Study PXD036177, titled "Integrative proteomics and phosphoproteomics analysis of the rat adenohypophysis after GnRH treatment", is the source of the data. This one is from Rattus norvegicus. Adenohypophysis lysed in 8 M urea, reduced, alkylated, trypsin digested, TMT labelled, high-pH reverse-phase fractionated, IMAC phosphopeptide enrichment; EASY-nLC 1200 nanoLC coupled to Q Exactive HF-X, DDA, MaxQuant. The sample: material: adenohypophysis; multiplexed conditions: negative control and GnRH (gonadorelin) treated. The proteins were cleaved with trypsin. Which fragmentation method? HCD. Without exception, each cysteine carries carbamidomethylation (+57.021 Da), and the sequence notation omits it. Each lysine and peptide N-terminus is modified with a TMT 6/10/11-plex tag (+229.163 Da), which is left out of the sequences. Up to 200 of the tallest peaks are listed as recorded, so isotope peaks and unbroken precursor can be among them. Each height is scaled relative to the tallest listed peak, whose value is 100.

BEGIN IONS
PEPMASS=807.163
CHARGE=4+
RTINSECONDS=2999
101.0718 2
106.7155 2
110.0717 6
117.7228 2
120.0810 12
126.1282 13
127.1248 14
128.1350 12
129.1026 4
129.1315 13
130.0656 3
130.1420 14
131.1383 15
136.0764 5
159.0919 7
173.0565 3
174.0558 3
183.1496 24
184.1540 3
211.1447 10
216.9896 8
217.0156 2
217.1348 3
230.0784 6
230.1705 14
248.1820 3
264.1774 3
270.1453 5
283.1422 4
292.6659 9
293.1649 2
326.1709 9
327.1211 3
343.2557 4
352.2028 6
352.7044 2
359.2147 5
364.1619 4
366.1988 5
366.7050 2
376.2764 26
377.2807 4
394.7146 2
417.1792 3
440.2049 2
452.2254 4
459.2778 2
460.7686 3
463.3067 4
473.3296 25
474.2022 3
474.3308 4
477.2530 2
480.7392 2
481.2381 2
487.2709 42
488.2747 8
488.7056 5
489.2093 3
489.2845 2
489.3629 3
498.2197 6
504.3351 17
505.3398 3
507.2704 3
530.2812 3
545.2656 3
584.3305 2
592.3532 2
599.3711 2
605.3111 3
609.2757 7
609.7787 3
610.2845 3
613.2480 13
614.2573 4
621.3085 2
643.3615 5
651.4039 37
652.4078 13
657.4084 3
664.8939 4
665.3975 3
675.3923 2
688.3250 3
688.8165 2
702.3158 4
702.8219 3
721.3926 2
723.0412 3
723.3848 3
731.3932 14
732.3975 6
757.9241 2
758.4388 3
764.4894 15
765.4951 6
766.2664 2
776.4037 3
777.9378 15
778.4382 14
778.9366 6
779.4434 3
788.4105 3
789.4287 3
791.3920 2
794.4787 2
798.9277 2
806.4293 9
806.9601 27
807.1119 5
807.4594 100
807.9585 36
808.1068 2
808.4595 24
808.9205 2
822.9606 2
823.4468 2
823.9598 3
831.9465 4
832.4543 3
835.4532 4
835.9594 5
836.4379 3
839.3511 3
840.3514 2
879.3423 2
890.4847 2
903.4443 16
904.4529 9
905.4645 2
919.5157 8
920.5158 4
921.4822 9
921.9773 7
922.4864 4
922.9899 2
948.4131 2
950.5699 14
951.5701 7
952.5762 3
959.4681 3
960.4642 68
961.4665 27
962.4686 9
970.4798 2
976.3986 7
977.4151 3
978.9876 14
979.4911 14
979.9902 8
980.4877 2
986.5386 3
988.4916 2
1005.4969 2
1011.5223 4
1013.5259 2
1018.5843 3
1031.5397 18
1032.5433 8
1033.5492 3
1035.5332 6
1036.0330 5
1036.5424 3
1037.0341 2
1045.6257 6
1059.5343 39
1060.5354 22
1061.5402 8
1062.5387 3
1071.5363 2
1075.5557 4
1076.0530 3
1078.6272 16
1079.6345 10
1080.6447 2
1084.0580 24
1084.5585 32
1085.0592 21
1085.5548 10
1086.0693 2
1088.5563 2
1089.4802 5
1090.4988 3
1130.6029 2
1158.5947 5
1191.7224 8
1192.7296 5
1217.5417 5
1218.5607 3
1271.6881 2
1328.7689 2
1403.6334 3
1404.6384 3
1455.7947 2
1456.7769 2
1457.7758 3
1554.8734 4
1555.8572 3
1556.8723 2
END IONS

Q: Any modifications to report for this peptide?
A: Modifications to report: none.

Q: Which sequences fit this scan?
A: EQPFGDGVPLDGDDPEHIQWIFQK
Conf.: 0.99

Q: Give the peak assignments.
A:
101.07  imm Q
110.07  imm H
120.08  imm F
126.13  reporter ion
127.12  reporter ion
128.14  reporter ion
129.13  reporter ion
130.14  reporter ion
131.14  reporter ion
159.09  imm W
173.06  internal-GD
183.15  internal-PL-CO
184.15  internal-PL-CO iso1
211.14  internal-PL
230.08  internal-GDG
230.17  whole tag
326.17  internal-PLD
359.21  b1+
364.16  internal-PEH
376.28  y1+
377.28  y1+ iso1
417.18  internal-PFGD
459.28  a2+
474.20  internal-PFGDG
487.27  b2+
488.27  b2+ iso1
498.22  internal-PLDGD
504.34  y2+
505.34  y2+ iso1
584.33  b3+
613.25  internal-PLDGDD
651.40  y3+
652.41  y3+ iso1
664.89  y8++
665.40  y8++ iso1
723.04  y16+++
731.39  b4+
732.40  b4+ iso1
764.49  y4+
765.50  y4+ iso1
777.94  y10++
778.44  y10++ iso1
778.94  y10++ iso2
779.44  y10++ iso3
788.41  b5+
835.45  y11++
835.96  y11++ iso1
903.44  b6+
904.45  b6+ iso1
905.46  b6+ iso2
921.48  y13++
921.98  y13++ iso1
922.49  y13++ iso2
922.99  y13++ iso3
950.57  y5+
951.57  y5+ iso1
952.58  y5+ iso2
960.46  b7+
961.47  b7+ iso1
962.47  b7+ iso2
970.48  y14-NH3++
978.99  y14++
979.49  y14++ iso1
979.99  y14++ iso2
980.49  y14++ iso3
1031.54  a8+
1032.54  a8+ iso1
1033.55  a8+ iso2
1035.53  y15++
1036.03  y15++ iso1
1036.54  y15++ iso2
1059.53  b8+
1060.54  b8+ iso1
1061.54  b8+ iso2
1062.54  b8+ iso3
1075.56  y16-NH3++
1076.05  y16-NH3++ iso1
1078.63  y6+
1079.63  y6+ iso1
1080.64  y6+ iso2
1084.06  y16++
1084.56  y16++ iso1
1085.06  y16++ iso2
1085.55  y16++ iso3
1191.72  y7+
1192.73  y7+ iso1
1328.77  y8+
1554.87  y10+

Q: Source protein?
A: NEDD8-activating enzyme E1 catalytic subunit (Uba3, Q99MI7), residues 261 to 284.

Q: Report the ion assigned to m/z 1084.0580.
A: m/z 1084.0580: y16++, the last 16 residues (PLDGDDPEHIQWIFQK), charge 2+.